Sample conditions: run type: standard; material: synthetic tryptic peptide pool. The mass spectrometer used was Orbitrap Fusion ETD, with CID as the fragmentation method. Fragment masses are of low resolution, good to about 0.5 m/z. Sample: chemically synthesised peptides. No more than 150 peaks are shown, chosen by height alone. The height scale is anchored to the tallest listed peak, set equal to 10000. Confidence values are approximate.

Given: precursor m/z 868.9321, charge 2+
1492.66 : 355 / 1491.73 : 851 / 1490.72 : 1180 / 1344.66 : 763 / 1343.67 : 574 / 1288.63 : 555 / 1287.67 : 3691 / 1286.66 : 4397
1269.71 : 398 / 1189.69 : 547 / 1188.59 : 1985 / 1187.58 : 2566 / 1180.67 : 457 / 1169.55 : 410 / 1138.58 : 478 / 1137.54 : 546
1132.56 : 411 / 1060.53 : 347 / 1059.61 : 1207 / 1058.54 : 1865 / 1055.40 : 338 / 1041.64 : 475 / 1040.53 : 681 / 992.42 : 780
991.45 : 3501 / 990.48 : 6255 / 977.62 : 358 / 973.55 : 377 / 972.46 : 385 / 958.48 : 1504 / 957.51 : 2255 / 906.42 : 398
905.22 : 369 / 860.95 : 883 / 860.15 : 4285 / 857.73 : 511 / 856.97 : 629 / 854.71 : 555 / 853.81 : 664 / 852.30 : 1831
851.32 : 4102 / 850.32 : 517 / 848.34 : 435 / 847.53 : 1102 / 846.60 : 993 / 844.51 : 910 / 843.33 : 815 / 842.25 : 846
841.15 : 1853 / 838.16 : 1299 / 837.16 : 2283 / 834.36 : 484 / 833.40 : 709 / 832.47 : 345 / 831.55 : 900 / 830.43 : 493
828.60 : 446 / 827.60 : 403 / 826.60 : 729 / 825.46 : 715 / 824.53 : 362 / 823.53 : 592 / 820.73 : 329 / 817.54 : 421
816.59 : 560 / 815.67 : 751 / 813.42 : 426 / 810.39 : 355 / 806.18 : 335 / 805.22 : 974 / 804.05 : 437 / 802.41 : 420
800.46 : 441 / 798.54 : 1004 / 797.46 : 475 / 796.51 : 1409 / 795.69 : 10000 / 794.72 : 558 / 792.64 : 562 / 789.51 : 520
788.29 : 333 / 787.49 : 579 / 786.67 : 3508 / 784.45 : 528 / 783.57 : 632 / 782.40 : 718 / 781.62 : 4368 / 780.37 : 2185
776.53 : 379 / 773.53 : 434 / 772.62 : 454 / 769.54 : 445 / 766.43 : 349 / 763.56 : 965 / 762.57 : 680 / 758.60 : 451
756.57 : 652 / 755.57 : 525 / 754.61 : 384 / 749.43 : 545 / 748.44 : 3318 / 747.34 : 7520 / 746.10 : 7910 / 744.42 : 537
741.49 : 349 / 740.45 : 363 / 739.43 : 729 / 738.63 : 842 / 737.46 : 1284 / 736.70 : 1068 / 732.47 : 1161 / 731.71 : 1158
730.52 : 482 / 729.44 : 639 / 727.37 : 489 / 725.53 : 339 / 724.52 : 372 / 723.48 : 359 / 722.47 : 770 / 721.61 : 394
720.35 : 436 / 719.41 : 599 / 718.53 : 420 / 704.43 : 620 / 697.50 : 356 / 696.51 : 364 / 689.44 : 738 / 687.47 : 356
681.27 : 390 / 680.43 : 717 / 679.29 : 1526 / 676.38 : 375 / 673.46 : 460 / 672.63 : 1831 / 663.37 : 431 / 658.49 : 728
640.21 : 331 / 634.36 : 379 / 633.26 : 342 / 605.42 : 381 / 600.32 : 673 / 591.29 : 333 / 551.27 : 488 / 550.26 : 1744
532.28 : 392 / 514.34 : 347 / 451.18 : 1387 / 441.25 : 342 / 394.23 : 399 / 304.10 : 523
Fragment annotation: 394.23 = y3 +M(+15.99)VE; 451.18 = y4 +G; 550.26 = y5 +V; 679.29 = y6 +E; 780.37 = y7 +T; 990.48 = y9 +PL; 1137.54 = y10 +F; 600.32 = b5; 844.51 = b7 +FP; 957.51 = b8 +L; 1058.54 = b9 +T; 1187.58 = b10 +E; 1286.66 = b11 +V; 1343.67 = b12 +G; 1490.72 = b13 +M(+15.99); 746.10 = b13²⁺; 795.69 = b14²⁺ +V; 532.28 = y5-H2O; 972.46 = y9-H2O; 729.44 = b6-H2O; 1040.53 = b9-H2O; 1169.55 = b10-H2O; 860.15 = precursor-H2O²⁺; 551.27 = y5 isotope; 680.43 = y6 isotope; 958.48 = b8 isotope; 991.45 = y9 isotope; 1041.64 = b9-H2O isotope; 1059.61 = b9 isotope; 1138.58 = y10 isotope; 1188.59 = b10 isotope; 1287.67 = b11 isotope; 1491.73 = b13 isotope
Top candidate: IVSHYFPLTEVGM(+15.99)VE (0.99)
PTMs: oxidation on M13; Chemical formula: C80H121N17O24S; Monoisotopic mass: 1735.8491 Da; Share of listed intensity explained: 43%; Bonds covered: 10 of 14; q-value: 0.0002; Peptide ends: one end was not made by the enzyme